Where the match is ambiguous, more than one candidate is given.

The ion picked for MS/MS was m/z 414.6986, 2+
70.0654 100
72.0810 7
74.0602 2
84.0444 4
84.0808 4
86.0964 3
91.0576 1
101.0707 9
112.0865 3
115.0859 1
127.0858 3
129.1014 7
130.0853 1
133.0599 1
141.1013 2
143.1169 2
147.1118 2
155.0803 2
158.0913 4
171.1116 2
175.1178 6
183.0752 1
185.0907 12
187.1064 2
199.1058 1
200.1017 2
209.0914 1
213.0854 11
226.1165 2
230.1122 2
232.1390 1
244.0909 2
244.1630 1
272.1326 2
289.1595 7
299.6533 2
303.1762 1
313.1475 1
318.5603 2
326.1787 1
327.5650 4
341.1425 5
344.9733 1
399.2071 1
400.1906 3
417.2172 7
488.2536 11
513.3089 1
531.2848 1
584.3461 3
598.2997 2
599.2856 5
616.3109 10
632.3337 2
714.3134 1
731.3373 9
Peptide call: PDQAQGGR
Confidence in the match: 99%
Competing matches: none in contention
Molecular formula: C32H53N13O13 | Calculated monoisotopic mass: 827.3886 Da | Error: -7.2 ppm | Bond coverage: 7 of 7 | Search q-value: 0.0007 | Cleavage: one end was not made by the enzyme | Stretches of unproven order: none
Explained peaks:
| m/z | ion |
|---|---|
| 175.12 | y1 |
| 232.14 | y2 |
| 289.16 | y3 |
| 417.22 | y4 |
| 488.25 | y5 |
| 616.31 | y6 |
| 731.34 | y7 |
| 213.09 | b2 |
| 341.14 | b3 |
| 158.09 | y1-NH3 |
| 272.13 | y3-NH3 |
| 399.21 | y4-H2O |
| 400.19 | y4-NH3 |
| 599.29 | y6-NH3 |
| 714.31 | y7-NH3 |
| 185.09 | a2 |
| 313.15 | a3 |
| 200.10 | QA internal |
| 244.09 | DQ internal |
| 70.07 | imm(P) |
| 84.04 | imm(Q-NH3) |
| 101.07 | imm(Q) |
| 112.09 | imm(R-NH3) |

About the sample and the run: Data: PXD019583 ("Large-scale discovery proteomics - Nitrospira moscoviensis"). Source species: Nitrospira moscoviensis. Experimental condition: run type: fraction series; strain: M-1; genome: NZ_CP011801.1; material: cells; medium: NOB mineral salts medium with nitrite; setting: membrane bioreactor, steady state; extract: soluble protein fraction, high pH reversed-phase fractionated; fraction: high pH fraction 1. Digestion protease: trypsin. Analysis was carried out on Q Exactive.